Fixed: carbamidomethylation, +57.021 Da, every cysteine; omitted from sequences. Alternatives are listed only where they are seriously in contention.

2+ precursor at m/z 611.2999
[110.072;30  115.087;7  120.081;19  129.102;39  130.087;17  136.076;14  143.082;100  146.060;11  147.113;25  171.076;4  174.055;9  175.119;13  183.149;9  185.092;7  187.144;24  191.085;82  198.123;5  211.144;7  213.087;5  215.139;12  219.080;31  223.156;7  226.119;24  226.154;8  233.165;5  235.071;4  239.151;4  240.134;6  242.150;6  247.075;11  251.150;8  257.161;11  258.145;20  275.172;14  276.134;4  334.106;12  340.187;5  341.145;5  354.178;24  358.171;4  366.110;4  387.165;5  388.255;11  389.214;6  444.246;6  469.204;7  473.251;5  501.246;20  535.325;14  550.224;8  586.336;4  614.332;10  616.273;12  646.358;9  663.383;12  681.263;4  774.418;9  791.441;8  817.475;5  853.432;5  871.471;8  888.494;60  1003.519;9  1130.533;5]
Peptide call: SMDPQQFIQK
Estimated probability: 99%
Modifications: none; Elemental formula: C53H84N14O17S; Theoretical neutral mass: 1220.5860 Da; Precursor error: -0.6 ppm; Share of listed intensity explained: 60%; Observed mass: 1220.585 Da; Specificity: one end was not made by the enzyme; Stretches of unproven order: S1-M2
Identified fragments: 120.08 is imm. F | 129.10 is y1-H2O | 130.09 is y1-NH3 | 147.11 is y1 | 185.09 is int DP-CO | 191.09 is a2 | 198.12 is int PQ-CO | 213.09 is int DP | 219.08 is b2 | 226.12 is int PQ | 242.15 is int IQ | 247.08 is int MD | 257.16 is y2-H2O | 258.15 is y2-NH3 | 275.17 is y2 | 276.13 is int QF | 334.11 is b3 | 341.15 is int DPQ | 354.18 is int PQQ | 388.26 is y3 | 469.20 is int DPQQ | 501.25 is int PQQF | 535.33 is y4 | 614.33 is int PQQFI | 646.36 is y5-NH3 | 663.38 is y5 | 774.42 is y6-NH3 | 791.44 is y6 | 871.47 is y7-NH3 | 888.49 is y7 | 1003.52 is y8

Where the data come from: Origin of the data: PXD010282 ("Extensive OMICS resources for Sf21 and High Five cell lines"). The study's record names Spodoptera frugiperda and Trichoplusia ni. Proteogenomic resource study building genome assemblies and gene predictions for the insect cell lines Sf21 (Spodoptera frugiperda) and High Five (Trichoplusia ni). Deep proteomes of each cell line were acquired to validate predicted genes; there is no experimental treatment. Sample details: strain: Sf21; material: cells; extract: tryptic peptides, high pH reversed-phase prefractionated; method: MaxQuant Andromeda peak list, HCD FTMS. Digestion enzyme: trypsin. Multiply charged fragments may be listed at their singly charged m/z, since the data were charge-deconvoluted.